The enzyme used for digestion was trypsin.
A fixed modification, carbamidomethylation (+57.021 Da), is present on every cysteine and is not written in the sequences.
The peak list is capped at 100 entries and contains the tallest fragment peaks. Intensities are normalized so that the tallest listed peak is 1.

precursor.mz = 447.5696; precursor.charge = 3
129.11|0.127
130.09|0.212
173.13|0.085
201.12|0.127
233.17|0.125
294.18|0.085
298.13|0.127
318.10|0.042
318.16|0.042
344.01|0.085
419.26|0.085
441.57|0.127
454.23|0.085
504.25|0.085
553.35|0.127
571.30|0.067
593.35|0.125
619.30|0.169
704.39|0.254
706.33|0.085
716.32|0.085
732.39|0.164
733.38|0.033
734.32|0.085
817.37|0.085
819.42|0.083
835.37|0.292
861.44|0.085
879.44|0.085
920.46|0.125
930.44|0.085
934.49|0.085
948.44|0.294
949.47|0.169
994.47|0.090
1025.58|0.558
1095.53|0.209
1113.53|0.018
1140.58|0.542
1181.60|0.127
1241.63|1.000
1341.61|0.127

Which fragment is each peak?
294.18 [y2] | 593.35 [y4] | 1025.58 [y7] | 1140.58 [y8] | 1241.63 [y9] | 201.12 [b2] | 619.30 [b5] | 130.09 [y1-NH3] | 704.39 [y5-H2O] | 861.44 [y6-NH3] | 298.13 [b3-H2O] | 173.13 [a2] | 441.57 [precursor-H2O^3]

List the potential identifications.
VTDFREWIFK
Match confidence: very high